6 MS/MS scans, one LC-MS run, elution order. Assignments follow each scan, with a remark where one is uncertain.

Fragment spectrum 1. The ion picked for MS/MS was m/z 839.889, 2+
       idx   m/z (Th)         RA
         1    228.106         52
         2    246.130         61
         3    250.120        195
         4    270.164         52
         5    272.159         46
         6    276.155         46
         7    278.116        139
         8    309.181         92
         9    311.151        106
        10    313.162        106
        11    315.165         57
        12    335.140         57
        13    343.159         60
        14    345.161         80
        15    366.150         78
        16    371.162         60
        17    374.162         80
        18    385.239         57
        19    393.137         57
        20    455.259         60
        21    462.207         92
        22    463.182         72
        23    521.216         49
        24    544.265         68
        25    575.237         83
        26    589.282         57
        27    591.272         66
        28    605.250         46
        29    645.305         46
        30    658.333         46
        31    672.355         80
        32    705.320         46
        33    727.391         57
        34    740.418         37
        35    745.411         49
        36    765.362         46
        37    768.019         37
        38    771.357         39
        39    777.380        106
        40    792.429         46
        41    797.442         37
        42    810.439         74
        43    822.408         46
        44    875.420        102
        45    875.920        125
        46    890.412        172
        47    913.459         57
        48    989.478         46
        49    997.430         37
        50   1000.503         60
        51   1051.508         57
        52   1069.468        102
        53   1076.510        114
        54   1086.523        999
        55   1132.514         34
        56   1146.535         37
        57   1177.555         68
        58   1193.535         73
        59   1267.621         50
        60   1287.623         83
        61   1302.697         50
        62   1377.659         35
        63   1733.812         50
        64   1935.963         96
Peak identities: y10 (1086.523) | a2 (250.120) | y8 (890.412) | b2 (278.116) | b5-H2O (575.237) | y3-NH3 (374.162) | y5 (591.272) | b3 (393.137) | y6 (705.320) | y9 (989.478) | b7-H2O (771.357)
Best match: NYDSLPVNANEAESR
Probability: 99%
Alternatives: n/a
Bond coverage: 7 of 14; Order not shown by the fragments: N1-Y2, S4-L5, N8-A9, E11-R15

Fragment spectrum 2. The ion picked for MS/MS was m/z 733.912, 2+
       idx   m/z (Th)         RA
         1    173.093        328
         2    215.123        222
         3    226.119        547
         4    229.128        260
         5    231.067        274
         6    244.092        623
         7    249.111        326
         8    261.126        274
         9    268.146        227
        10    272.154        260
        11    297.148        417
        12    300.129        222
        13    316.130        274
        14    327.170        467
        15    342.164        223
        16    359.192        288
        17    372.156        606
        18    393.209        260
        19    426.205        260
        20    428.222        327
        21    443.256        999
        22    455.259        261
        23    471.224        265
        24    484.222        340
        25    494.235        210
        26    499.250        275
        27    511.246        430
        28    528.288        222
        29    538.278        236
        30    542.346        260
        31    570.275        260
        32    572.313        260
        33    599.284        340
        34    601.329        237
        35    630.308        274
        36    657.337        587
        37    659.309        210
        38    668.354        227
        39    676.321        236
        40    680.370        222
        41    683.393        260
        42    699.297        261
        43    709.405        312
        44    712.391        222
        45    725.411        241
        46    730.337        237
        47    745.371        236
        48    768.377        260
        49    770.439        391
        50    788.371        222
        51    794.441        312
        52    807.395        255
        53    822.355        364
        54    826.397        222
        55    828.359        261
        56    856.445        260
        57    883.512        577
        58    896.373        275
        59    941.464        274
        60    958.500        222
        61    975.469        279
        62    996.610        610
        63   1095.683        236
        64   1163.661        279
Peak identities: y4 (443.256) | b3 (244.092) | y9 (996.610) | b4 (372.156) | y8 (883.512) | y7 (770.439) | b5 (471.224) | precursor-NH3++ (725.411) | y10 (1095.683) | b7-NH3 (680.370)
Best match: DGAQVLLLDVPQAK
Probability: 90%
Alternatives: n/a
Bond coverage: 6 of 13; Order not shown by the fragments: D1-A3, L8-V10, P11-K14

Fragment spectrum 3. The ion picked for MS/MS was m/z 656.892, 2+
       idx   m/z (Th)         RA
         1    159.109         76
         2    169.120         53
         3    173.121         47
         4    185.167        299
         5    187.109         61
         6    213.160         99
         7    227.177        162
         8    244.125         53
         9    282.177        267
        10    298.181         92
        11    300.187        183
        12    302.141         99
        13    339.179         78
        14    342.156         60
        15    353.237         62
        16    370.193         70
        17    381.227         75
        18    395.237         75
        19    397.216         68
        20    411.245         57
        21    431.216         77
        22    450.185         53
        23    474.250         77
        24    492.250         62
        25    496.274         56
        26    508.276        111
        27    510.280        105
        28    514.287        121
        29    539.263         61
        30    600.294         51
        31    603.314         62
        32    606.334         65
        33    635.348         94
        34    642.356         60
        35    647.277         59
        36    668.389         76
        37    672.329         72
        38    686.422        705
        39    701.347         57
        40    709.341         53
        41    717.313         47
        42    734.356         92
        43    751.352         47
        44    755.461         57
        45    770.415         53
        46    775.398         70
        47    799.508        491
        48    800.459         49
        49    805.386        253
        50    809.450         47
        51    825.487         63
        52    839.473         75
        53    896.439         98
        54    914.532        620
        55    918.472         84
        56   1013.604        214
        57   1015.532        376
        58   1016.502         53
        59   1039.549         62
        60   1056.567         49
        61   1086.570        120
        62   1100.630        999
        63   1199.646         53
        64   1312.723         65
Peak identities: y10 (1100.630) | y6 (686.422) | y8 (914.532) | y7 (799.508) | a2 (185.167) | b3-H2O (282.177) | y9 (1013.604) | b3 (300.187) | b5 (514.287) | b2 (213.160) | b8 (825.487) | internal VS (187.109) | b5-H2O (496.274)
Best match: LVSVDLPTTIVR
Probability: 99%
Alternatives: n/a
Bond coverage: 6 of 11; Order not shown by the fragments: L1-V2, P7-T8, T9-R12

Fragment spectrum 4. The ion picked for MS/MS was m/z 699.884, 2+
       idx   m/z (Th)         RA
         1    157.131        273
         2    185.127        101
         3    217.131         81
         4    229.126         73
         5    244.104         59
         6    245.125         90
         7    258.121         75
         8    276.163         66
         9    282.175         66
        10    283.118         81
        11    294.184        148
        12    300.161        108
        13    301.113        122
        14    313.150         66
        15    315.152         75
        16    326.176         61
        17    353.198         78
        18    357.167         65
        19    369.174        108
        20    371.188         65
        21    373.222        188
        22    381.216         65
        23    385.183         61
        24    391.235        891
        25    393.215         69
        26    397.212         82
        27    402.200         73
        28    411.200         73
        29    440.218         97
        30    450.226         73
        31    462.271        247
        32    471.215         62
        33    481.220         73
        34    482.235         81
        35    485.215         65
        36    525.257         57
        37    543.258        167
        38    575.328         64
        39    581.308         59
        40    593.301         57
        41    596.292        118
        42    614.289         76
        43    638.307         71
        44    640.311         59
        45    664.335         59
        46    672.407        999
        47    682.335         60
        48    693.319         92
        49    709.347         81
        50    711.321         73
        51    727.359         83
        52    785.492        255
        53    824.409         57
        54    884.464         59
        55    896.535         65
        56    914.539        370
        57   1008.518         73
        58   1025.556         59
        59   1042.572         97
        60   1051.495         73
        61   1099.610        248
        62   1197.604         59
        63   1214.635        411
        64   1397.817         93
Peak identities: y6 (672.407) | y3 (391.235) | y11 (1214.635) | y8 (914.539) | a2 (157.131) | y7 (785.492) | y10 (1099.610) | y4 (462.271) | y3-H2O (373.222) | y2 (294.184) | internal DGQ (301.113) | b3 (300.161) | b2 (185.127) | y9 (1042.572) | b7 (727.359) | b7-H2O (709.347) | b6 (614.289) | b10 (1008.518) | y8-H2O (896.535) | y9-NH3 (1025.556) | y11-NH3 (1197.604) | b8 (824.409)
Best match: ALDGQELPLAPFK
Probability: 99%
Alternatives: n/a
Bond coverage: 10 of 12; Order not shown by the fragments: A1-L2, F12-K13

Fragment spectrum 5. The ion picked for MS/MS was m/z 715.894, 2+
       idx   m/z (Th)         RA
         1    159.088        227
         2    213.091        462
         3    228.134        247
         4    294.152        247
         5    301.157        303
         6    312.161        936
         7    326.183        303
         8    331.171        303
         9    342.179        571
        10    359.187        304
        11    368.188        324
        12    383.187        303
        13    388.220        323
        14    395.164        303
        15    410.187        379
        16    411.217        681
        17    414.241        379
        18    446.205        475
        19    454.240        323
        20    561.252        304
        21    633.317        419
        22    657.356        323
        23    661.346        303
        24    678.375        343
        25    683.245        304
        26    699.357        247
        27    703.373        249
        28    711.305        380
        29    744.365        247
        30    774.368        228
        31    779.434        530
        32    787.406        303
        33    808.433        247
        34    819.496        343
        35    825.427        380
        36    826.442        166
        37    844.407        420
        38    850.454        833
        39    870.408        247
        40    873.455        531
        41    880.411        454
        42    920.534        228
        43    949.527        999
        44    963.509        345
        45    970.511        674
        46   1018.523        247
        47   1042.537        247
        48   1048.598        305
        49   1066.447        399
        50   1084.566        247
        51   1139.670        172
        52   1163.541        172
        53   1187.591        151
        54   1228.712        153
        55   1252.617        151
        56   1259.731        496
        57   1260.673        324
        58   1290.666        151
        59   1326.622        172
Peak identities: y9 (949.527) | y8 (850.454) | internal PDVV (411.217) | y7 (779.434) | y6 (678.375) | y12 (1260.673) | y13-H2O++ (657.356) | y10 (1048.598) | b4 (383.187) | y6-NH3 (661.346)
Best match: VAPDVVATAFELAK
Probability: 90%
Alternatives: n/a
Bond coverage: 6 of 13; Order not shown by the fragments: V1-A2, P3-D4, A9-K14

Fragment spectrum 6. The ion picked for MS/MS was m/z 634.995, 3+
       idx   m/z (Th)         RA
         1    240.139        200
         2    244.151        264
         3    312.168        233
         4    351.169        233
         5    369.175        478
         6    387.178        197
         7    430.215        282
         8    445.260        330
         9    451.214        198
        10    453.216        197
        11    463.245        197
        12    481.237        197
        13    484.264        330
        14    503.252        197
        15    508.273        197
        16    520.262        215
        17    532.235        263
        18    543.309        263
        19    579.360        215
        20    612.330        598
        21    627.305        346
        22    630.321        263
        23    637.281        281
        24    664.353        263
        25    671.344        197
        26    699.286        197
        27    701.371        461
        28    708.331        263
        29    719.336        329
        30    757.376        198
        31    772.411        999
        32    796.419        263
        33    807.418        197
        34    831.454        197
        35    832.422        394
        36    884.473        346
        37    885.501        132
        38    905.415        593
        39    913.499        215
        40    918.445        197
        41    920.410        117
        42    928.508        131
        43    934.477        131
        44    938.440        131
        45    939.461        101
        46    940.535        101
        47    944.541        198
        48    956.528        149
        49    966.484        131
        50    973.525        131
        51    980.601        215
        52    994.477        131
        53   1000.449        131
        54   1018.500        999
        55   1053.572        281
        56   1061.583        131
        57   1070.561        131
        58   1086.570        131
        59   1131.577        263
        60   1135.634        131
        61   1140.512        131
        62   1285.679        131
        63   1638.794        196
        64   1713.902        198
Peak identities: y8 (772.411) | b9 (1018.500) | y6-H2O (612.330) | y7 (701.371) | b7 (832.422) | b6 (719.336) | y11-H2O (1053.572) | y5 (543.309) | b10 (1131.577) | b6-H2O++ (351.169) | y10 (956.528) | y9 (885.501)
Best match: M[Oxidation]NKSELIDAIAASADLPK
Probability: 45%
Alternatives: M[Oxidation]NKSELIDAIAASADIPK (45%)
The sequence fits with Ile and with Leu.

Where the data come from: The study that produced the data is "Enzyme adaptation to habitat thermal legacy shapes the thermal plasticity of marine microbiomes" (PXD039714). Native proteomes of marine sediment microbial communities from sites along a latitudinal temperature gradient were analysed by shotgun proteomics. The study asks whether enzyme thermal adaptation to habitat temperature (mean annual temperature and variability) explains microbiome thermal plasticity. Sediment microbial proteins extracted, stacking SDS-PAGE gel, in-gel trypsin digestion, C18 StageTip desalting, nanoLC C18 (75 µm x 15 cm) on TripleTOF 5600, searched against site metagenomes. Sample conditions: organism: marine sediment microbial community; material: marine sediment proteome. The peptides result from digestion with trypsin. Which instrument? TripleTOF 5600.